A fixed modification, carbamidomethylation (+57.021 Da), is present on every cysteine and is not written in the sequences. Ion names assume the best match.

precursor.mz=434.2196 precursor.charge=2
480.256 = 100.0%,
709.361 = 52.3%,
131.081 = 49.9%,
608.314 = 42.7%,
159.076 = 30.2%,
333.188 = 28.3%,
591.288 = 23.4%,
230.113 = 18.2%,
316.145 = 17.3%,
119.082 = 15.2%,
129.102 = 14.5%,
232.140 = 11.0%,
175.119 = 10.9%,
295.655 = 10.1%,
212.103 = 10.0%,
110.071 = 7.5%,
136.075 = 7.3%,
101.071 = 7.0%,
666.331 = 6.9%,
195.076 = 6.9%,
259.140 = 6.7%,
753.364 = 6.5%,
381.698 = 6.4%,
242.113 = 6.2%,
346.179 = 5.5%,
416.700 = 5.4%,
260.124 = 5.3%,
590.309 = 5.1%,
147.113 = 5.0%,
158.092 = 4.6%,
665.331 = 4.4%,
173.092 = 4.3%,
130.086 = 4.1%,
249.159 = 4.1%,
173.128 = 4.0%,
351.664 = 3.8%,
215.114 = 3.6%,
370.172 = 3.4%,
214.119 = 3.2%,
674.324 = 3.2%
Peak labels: 175.12 (y1), 232.14 (y2), 333.19 (y3), 480.26 (y4), 608.31 (y5), 709.36 (y6), 159.08 (b2), 260.12 (b3), 158.09 (y1-NH3), 215.11 (y2-NH3), 590.31 (y5-H2O), 591.29 (y5-NH3), 295.66 (y5-H2O(2+)), 346.18 (y6-H2O(2+)), 381.70 (y7-H2O(2+)), 242.11 (b3-H2O), 370.17 (b4-H2O), 131.08 (a2), 173.09 (AT internal), 212.10 (TQ-H2O internal), 230.11 (TQ internal), 101.07 (Q immonium)
Best hit: SATQFTGR 99%
Mods: none
Calculated monoisotopic mass: 866.4246 Da
Precursor error: +0.0 ppm
Bond coverage: 6 of 7
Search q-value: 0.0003
Observed mass: 866.425 Da

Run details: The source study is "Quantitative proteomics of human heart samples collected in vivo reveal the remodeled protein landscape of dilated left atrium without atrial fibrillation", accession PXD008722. Source species: Homo sapiens. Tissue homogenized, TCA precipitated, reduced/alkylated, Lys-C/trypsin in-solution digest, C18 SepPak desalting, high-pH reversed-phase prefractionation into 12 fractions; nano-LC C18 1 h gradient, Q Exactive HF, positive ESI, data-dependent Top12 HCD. Experimental condition: material: right atrium biopsy; clinical group: mitral valve regurgitation; fraction: 8. Protease: trypsin. Fragmentation | HCD.